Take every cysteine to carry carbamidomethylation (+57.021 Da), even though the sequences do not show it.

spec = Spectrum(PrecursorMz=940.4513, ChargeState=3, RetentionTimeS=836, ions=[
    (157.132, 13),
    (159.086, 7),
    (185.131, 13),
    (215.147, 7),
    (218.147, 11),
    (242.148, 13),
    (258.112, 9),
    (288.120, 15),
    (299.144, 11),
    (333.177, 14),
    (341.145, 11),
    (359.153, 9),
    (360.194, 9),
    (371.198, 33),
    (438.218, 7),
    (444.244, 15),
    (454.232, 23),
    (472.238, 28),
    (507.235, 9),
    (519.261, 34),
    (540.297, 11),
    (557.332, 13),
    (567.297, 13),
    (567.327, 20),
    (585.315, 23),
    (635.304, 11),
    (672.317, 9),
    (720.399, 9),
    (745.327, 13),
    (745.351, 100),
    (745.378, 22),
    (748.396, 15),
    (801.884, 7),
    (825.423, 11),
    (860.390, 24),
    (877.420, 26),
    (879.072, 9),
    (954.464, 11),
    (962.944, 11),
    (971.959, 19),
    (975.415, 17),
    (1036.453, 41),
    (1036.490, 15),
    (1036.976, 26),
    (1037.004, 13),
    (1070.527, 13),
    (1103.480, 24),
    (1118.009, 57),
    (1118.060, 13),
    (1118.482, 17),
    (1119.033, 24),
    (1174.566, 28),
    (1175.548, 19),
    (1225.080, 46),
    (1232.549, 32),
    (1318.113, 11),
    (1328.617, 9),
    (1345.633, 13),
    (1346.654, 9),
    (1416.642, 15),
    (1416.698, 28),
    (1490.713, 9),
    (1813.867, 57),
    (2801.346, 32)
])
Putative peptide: LAGETLYEEPNSVAIEKDDPEWDAK 0.99
Modifications: none; Formula: C124H187N29O46; Calculated monoisotopic mass: 2818.3185 Da; Bonds covered: 19 of 24; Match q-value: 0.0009; Order not shown by the fragments: L1-A2, P10-N11, S12-V13, P20-E21, A24-K25
Annotation:
ion	m/z
a2	157.13
b2	185.13
y2	218.15
b3	242.15
internal AGE	258.11
internal GET	288.12
y3	333.18
internal EPN	341.15
b4	371.20
a5	444.24
b5-18	454.23
b5	472.24
y4	519.26
a6	557.33
b6	585.32
a7	720.40
y6	745.35
b7	748.40
y14(2+)	801.88
y7	860.39
b8	877.42
y23(3+)	879.07
y17-18(2+)	962.94
y17(2+)	971.96
y8	975.42
y18(2+)	1036.49
y9	1103.48
y19(2+)	1118.01
y20(2+)	1174.57
y21(2+)	1225.08
y10	1232.55
y23(2+)	1318.11
y11-17	1328.62
y11	1345.63
y12	1416.64
y16	1813.87

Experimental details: Sampled organism(s): Pseudomonas syringae. Peptides were generated by digestion with trypsin. Instrument: TripleTOF 5600.